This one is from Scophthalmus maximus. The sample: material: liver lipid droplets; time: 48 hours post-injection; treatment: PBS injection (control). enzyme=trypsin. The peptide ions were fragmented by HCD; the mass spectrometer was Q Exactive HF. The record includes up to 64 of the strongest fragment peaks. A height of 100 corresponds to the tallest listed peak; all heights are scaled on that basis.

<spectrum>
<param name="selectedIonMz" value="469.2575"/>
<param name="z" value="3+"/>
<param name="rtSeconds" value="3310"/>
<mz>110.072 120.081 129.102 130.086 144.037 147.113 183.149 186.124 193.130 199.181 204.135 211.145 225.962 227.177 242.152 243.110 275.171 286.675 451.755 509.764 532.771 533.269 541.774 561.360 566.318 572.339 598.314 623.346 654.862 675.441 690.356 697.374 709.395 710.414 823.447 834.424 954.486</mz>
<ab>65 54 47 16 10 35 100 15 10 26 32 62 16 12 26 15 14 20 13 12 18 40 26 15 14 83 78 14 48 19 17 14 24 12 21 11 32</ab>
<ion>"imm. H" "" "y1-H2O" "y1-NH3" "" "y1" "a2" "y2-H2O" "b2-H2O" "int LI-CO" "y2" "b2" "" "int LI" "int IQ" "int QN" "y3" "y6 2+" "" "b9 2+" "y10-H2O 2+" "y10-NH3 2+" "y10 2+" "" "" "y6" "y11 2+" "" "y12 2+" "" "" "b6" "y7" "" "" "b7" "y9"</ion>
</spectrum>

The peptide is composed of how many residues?
It contains 13 residues.

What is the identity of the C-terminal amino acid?
Lysine, symbol K.

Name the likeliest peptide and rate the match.
PLIQNMHPSLAGK
Certainty: 99%

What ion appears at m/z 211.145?
mz=211.145; ion=b2; description=the first 2 residues (PL), charge 1+

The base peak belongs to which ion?
The peak at m/z 183.149 is assigned to a2, which represents the first 2 residues (PL), charge 1+, minus CO.

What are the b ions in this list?
b2, b6, b7 and b9.